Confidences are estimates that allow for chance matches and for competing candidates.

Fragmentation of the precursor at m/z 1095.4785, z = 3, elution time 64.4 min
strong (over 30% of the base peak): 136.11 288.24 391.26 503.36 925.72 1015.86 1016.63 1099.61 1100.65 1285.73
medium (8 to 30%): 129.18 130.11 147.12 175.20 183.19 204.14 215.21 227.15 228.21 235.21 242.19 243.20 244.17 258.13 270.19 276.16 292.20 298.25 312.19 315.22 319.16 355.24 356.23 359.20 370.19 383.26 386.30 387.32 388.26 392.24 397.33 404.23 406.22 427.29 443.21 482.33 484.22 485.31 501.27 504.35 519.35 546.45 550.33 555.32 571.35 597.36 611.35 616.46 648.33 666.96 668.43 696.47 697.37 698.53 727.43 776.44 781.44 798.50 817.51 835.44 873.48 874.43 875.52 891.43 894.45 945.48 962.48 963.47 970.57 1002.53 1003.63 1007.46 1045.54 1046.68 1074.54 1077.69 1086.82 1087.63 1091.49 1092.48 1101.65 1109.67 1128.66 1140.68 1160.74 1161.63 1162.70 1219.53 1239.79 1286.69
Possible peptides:
#1 [Carbamidomethyl]-C[Carbamidomethyl]TSLEQDAEQLC[Carbamidomethyl]SEYQGEPEEQIVQEK	medium
Neutral mass: 3283.414 Da
Explained peaks: {"129.18": "y1-H2O", "136.11": "immonium Y", "147.12": "y1", "276.16": "y2", "319.16": "b2", "386.30": "y3-H2O", "404.23": "y3", "406.22": "b3", "501.27": "b4-H2O", "503.36": "y4", "519.35": "b4", "616.46": "y5", "648.33": "b5", "727.43": "y6-NH3", "776.44": "b6", "873.48": "y7", "891.43": "b7", "962.48": "b8", "963.47": "b8 13C", "1002.53": "y8", "1091.49": "b9", "1092.48": "b9 13C", "1099.61": "y9", "1100.65": "y9 13C", "1219.53": "b10", "1285.73": "y11", "1286.69": "y11 13C"}

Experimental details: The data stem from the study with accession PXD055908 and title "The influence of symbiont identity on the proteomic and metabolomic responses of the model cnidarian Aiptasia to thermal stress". The material is from Exaiptasia diaphana. Conditions of this sample: material: host tissue fraction (symbionts removed). The proteins underwent trypsin digestion. Fragment spectra were generated by HCD and measured on Orbitrap Fusion Lumos. MS2 resolution: low (0.5 m/z tolerance).